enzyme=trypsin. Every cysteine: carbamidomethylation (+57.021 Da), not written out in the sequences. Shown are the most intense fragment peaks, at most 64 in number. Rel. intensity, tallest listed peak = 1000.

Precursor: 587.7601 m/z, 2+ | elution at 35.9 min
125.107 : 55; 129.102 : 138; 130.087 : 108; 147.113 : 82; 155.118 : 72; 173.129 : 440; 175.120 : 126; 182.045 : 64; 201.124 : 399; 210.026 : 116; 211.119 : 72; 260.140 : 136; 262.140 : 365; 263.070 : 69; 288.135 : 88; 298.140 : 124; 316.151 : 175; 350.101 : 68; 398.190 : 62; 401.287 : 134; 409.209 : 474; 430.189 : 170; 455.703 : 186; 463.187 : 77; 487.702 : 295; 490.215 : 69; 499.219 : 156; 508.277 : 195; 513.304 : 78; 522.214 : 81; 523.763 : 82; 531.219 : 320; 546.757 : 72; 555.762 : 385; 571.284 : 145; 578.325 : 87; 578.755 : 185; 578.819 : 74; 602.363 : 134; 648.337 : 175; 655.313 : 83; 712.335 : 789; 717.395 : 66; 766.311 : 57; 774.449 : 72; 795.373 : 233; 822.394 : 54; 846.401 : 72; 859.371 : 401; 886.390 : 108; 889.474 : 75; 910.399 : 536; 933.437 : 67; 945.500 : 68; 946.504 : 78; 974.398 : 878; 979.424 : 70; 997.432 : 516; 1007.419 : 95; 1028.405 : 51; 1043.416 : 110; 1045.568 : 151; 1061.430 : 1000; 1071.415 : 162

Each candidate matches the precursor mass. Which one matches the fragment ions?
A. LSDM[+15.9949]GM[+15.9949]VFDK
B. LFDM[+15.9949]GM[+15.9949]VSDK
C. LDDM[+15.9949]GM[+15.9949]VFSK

Answer: A (LSDM[+15.9949]GM[+15.9949]VFDK). Tally of matched b and y ions: 17 for A, 6 for B and 4 for C.

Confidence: near certain
Marked peaks: y1 (147.11); y2 (262.14); y3 (409.21); y4 (508.28); y5 (655.31); y6 (712.34); y7 (859.37); y7++ (430.19); y8 (974.40); y8++ (487.70); y9 (1061.43); y9++ (531.22); b2 (201.12); b3 (316.15); b4 (463.19); b7 (766.31); b9 (1028.41); y1-H2O (129.10); y1-NH3 (130.09); y6-CH4SO (648.34); y7-CH4SO (795.37); y7-CH4SO++ (398.19); y8-CH4SO (910.40); y8-CH4SO++ (455.70); y9-CH4SO (997.43); y9-H2O (1043.42); y9-CH4SO++ (499.22); y9-H2O++ (522.21); b3-H2O (298.14); a2 (173.13); prec-CH4SO++ (555.76); prec-H2O++ (578.76); DM[+15.9949] internal (263.07); SDM[+15.9949] internal (350.10)